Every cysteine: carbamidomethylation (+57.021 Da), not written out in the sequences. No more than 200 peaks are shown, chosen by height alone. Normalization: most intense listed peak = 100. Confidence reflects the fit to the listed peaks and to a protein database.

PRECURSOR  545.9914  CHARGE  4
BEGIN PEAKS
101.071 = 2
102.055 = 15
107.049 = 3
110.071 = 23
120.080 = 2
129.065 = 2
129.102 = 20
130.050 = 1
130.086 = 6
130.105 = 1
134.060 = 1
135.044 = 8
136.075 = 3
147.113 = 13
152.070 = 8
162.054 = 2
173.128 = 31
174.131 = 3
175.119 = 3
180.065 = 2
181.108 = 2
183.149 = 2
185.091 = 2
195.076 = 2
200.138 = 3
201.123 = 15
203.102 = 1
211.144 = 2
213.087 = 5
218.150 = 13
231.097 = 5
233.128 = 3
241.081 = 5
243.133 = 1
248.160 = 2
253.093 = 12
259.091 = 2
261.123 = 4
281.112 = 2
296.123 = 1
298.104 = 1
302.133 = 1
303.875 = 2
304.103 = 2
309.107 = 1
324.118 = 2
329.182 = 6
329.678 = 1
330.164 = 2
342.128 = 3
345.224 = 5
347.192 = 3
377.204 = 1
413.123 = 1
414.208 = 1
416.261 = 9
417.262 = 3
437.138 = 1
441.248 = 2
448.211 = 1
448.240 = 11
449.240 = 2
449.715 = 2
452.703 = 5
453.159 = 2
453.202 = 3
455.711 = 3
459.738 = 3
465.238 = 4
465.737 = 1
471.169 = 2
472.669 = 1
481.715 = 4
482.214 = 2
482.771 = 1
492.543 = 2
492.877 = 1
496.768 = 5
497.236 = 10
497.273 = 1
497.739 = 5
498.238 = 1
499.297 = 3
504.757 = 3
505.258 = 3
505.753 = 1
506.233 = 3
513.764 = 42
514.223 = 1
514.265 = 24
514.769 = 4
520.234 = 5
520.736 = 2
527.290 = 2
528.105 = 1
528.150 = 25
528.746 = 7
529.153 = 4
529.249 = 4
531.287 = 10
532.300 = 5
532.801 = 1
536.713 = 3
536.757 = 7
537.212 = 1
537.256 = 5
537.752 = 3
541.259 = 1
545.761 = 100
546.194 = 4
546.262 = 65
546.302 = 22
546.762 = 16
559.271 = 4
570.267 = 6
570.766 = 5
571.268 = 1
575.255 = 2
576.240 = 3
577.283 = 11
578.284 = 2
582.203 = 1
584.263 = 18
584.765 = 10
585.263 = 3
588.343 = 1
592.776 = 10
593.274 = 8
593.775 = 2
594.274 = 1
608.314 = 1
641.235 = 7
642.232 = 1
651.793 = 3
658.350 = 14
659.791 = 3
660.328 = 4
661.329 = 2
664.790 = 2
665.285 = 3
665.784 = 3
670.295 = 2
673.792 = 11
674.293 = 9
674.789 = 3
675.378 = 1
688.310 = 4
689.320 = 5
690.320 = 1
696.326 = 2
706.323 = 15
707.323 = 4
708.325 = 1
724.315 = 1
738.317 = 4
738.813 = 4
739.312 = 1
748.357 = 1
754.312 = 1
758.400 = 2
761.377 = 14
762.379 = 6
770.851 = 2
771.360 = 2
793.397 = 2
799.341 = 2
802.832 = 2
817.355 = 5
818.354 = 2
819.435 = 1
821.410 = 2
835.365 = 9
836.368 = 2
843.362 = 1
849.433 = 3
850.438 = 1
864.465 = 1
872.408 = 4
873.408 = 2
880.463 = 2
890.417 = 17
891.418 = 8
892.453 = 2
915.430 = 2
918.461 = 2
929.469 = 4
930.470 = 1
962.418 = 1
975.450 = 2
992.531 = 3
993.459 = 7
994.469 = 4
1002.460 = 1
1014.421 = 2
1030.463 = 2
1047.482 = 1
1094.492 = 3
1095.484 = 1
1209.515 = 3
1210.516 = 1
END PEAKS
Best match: unassigned
Neutral mass: 2179.936 Da

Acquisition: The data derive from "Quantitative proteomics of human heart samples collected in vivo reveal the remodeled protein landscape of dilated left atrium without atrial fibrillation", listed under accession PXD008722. The sample comes from Homo sapiens. Sample details: material: right atrium biopsy; clinical group: mitral valve regurgitation; fraction: 6. The peptides come from proteins digested with trypsin. The spectra come from Q Exactive, and fragmentation was by HCD.